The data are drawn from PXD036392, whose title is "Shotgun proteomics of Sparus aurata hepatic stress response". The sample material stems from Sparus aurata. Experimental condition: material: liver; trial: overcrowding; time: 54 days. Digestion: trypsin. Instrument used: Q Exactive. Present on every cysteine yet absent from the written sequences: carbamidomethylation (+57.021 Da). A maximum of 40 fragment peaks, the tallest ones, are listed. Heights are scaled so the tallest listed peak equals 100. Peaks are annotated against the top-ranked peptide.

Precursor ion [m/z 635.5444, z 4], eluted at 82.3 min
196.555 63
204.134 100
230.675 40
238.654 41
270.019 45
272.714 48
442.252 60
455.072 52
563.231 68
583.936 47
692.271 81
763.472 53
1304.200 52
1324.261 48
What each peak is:
* 204.13 = y(2)+
* 563.23 = y(5)+
* 692.27 = y(6)+
Peptide call: KVDFDEGELLEKDDTLEDDEGK, 0.60
Precursor neutral mass: 2538.148 Da